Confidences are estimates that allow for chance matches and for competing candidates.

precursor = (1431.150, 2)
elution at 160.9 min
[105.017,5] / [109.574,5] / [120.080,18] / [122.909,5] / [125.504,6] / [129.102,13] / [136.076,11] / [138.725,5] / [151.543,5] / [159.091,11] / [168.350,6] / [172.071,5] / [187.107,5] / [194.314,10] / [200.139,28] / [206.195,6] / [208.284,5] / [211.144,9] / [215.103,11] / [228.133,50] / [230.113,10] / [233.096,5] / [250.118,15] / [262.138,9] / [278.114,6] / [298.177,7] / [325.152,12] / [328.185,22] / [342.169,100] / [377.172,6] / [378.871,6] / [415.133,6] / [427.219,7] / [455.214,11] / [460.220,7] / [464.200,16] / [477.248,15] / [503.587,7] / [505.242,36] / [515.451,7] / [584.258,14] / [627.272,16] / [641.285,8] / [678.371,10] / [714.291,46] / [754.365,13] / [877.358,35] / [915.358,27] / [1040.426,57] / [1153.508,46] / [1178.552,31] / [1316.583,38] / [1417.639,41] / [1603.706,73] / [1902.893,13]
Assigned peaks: 262.14 y2 +DK, 377.17 y3 +D, 464.20 y4 +S, 627.27 y5 +Y, 714.29 y6 +S, 877.36 y7 +Y, 1040.43 y8 +Y, 1153.51 y9 +L, 1316.58 y10 +Y, 1417.64 y11 +T, 1603.71 y12 +W, 228.13 b2 +NI, 505.24 b4 +NY, 129.10 y1-H2O, 325.15 b3-NH3, 200.14 a2, 477.25 a4, 250.12 internal-NY-CO, 278.11 internal-NY, 455.21 internal-PEDI, 584.26 internal-PEDIE, 136.08 Y immonium, 159.09 W immonium
Proposed sequence: NINYPEDIEGLWTYLYYSYSDDK (prob. 0.99)
Mods: none | Elemental formula: C133H181N27O44 | Calculated monoisotopic mass: 2860.2756 Da

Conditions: Proteolysis was carried out with trypsin. Spectra were acquired on LTQ Orbitrap Elite.